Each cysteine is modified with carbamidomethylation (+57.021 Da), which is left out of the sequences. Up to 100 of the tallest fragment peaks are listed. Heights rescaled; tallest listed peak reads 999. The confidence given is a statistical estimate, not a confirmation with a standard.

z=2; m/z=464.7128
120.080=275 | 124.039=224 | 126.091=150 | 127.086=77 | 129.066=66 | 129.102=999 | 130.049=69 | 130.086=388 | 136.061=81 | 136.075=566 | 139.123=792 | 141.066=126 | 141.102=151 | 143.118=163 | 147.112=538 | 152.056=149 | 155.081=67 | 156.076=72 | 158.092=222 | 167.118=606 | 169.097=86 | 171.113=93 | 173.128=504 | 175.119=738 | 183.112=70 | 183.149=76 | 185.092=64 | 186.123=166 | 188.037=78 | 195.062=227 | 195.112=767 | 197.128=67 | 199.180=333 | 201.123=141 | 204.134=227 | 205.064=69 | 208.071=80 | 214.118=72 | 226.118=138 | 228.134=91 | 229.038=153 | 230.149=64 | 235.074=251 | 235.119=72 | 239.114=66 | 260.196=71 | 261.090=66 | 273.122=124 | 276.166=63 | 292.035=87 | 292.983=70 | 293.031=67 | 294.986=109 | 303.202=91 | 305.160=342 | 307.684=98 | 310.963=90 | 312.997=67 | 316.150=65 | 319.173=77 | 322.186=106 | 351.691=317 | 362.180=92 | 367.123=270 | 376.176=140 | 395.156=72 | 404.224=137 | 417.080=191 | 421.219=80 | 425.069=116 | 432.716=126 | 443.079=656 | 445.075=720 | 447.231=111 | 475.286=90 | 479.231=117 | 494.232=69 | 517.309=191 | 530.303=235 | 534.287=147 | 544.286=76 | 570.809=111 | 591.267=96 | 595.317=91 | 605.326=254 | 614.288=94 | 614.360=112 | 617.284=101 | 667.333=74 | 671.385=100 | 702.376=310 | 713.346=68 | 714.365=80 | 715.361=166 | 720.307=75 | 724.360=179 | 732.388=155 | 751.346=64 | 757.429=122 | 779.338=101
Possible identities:
* GM(ox)EYLGSR (prob. 0.90)
Mods: oxidation on M2 | Calculated mass: 927.4120 Da | Matched intensity: 12% | Bonds covered: 4 of 7 | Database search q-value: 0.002 | Protein: Tyrosine-protein kinase JAK3 (JAK3, P52333) | Precursor neutral mass: 927.411 Da
Peak identities:
  136.075 imm Y
  141.066 b2-CH4SO
  158.092 y1-NH3
  175.119 y1
  205.064 b2
  319.173 y3
  432.716 p-CH4SO++
  595.317 y5
  724.360 y6

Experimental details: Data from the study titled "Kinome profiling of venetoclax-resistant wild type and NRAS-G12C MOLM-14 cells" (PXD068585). This sample is of Homo sapiens origin. Experimental condition: strain: MOLM-14; material: cells; genotype: NRAS G12C; extract: multiplexed kinase inhibitor bead enrichment. Digest: trypsin. Spectra were acquired by HCD fragmentation; the instrument was Q Exactive HF.